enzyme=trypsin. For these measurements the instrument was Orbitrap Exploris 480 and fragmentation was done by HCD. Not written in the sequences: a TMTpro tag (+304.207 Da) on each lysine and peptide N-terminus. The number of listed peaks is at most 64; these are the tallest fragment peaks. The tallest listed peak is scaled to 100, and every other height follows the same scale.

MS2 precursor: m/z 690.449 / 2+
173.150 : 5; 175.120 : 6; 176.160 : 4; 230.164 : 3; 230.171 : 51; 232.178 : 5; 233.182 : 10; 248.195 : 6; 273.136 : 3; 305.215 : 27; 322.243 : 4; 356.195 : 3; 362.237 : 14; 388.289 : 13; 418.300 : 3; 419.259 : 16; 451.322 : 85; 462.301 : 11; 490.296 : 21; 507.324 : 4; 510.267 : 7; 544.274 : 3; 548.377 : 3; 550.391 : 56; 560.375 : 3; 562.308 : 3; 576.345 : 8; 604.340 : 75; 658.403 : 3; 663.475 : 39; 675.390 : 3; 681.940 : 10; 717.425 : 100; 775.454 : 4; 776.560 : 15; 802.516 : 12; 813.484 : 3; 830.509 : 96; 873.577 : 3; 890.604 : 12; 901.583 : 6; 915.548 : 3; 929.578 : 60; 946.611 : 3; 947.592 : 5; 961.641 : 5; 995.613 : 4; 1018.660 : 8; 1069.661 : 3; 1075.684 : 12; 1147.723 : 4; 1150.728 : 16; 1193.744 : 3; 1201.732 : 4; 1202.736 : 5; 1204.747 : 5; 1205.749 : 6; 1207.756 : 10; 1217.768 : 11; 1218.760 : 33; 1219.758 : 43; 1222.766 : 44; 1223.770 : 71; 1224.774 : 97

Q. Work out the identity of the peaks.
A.
tag ion 305.215
internal GANL 356.195
b1 362.237
b2 419.259
y1 451.322
a3 462.301
b3 490.296
y2 550.391
a4 576.345
b4 604.340
y3 663.475
precursor-NH3 2+ 681.940
b5 717.425
y4 776.560
a6 802.516
b6-NH3 813.484
b6 830.509
y5-NH3 873.577
y5 890.604
a7 901.583
b7 929.578
y6 961.641
y7 1018.660

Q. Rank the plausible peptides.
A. GGANLLVK (0.99)

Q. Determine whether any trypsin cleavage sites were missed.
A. No, none.

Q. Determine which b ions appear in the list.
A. b1, b2, b3, b4, b5, b6 and b7.